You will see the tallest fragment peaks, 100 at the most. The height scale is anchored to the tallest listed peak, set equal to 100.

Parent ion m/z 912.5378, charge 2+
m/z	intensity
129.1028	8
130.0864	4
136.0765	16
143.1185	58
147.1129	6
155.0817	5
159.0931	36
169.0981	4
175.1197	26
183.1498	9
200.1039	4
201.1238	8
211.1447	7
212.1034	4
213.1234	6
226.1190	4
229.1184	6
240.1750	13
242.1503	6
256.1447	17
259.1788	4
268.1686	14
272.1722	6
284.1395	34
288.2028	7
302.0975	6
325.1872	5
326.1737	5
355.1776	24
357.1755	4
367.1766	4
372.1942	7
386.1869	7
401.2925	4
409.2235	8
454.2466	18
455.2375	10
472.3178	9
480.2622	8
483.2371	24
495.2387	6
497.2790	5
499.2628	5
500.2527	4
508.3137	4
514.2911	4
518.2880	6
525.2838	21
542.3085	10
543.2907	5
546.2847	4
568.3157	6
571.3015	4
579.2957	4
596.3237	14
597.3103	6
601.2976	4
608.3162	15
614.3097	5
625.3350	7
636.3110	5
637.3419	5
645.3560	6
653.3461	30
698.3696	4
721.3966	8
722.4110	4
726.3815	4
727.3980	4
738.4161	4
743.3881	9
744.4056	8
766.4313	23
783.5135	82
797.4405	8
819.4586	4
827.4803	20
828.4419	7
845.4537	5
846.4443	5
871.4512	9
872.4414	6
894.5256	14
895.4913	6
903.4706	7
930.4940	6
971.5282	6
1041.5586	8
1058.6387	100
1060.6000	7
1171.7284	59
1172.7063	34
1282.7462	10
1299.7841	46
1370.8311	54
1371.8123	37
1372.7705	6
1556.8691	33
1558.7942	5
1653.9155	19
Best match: [+57.0215]-LPWAQLFQPTIALLR (likely, 80%)
Observed mass: 1823.061 Da
Fragment assignments:
ion	m/z
a1+	143.1185
imm(W)	159.0931
y1+	175.1197
AQ internal	200.1039
QP internal	226.1190
a2+	240.1750
QL internal	242.1503
PW-CO internal	256.1447
b2+	268.1686
PW internal	284.1395
y2+	288.2028
PWA internal	355.1776
WAQ internal	386.1869
y3+	401.2925
b3+	454.2466
y4+	472.3178
PWAQ internal	483.2371
b4+	525.2838
PWAQL internal	596.3237
b5-NH3+	636.3110
b5+	653.3461
PWAQLF internal	743.3881
b6+	766.4313
y7+	783.5135
y14++	827.4803
y8-NH3+	894.5256
b7-H2O+	895.4913
b8+	1041.5586
y9+	1058.6387
y10+	1171.7284
y11-NH3+	1282.7462
y11+	1299.7841
y12+	1370.8311
y13+	1556.8691

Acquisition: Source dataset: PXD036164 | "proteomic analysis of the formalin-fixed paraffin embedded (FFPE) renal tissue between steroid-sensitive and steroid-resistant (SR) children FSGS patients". Sample origin: Homo sapiens. The sample: material: kidney biopsy, formalin-fixed paraffin-embedded; clinical group: focal segmental glomerulosclerosis (children). Protease used: trypsin. Spectra from Q Exactive HF, fragmentation method HCD.